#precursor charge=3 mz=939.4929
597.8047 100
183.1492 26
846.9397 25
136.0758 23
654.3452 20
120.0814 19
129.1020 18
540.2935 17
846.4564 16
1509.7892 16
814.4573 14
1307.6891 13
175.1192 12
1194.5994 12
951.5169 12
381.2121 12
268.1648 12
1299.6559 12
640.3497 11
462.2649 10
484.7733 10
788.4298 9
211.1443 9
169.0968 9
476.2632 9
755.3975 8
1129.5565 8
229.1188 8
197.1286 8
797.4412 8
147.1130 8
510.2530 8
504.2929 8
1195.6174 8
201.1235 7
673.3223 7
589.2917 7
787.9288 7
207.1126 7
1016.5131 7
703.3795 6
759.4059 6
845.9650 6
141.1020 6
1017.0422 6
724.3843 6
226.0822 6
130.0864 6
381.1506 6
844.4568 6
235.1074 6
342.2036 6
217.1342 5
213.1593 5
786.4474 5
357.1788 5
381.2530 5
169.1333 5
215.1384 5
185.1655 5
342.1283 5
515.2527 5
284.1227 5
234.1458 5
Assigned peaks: y1 +K = 147.1130, y2 +S = 234.1458, y3 +F = 381.2121, y4 +E = 510.2530, y5 +Y = 673.3223, y9 = 1129.5565, y11 +GL = 1299.6559, y13 +PL = 1509.7892, y13 2+ = 755.3975, b2 +AY = 235.1074, b4 +IR = 504.2929, b8 = 814.4573, b9 +H = 951.5169, b9 2+ = 476.2632, b10 2+ +Q = 540.2935, b11 +D = 1194.5994, b11 2+ = 597.8047, b12 +L = 1307.6891, b12 2+ = 654.3452, b14 2+ +PL = 759.4059, b15 2+ +G = 787.9288, b16 2+ +L = 844.4568, y1-H2O = 129.1020, y1-NH3 = 130.0864, b6-H2O = 640.3497, b8-NH3 = 797.4412, b11-NH3 2+ = 589.2917, a2 = 207.1126, LP-CO internal = 183.1492, DL-CO internal = 201.1235, LP internal = 211.1443, DL internal = 229.1188, PLG internal = 268.1648, LLD internal = 342.2036, QDL internal = 357.1788, HQD internal = 381.1506, LPLG internal = 381.2530, imm F = 120.0814, imm Y = 136.0758, b15 2+ M+1 = 788.4298
Peptide matches:
1) AYIRPGGVHQDLPLGLLDDIYEFSK	secure
Theoretical neutral mass: 2815.4545 Da
Matched intensity: 73%
Protein: NADH dehydrogenase [ubiquinone] iron-sulfur protein 2, mitochondrial (Ndufs2, Q91WD5)
Neutral mass: 2815.457 Da
Peptide ends: one end was not made by the enzyme
Residues the ladder does not order: A1-Y2, I3-R4, P5-V8, P13-L14, L17-I20

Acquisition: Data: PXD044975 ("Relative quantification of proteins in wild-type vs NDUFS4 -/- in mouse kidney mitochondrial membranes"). Sample from Mus musculus. The study examines how loss of complex I subunit NDUFS4, in a mouse model of Leigh syndrome, affects complex I structure, assembly and function. This dataset gives label-free relative quantification of proteins in kidney mitochondrial membranes from wild-type and ndufs4 knockout littermates, with repeated injections of one sample per genotype. Sample details: material: kidney mitochondrial membranes; genotype: wild type; health: healthy; time: age 4-5 weeks. Digestion protease: trypsin. Instrument = Q Exactive HF; fragmentation = HCD.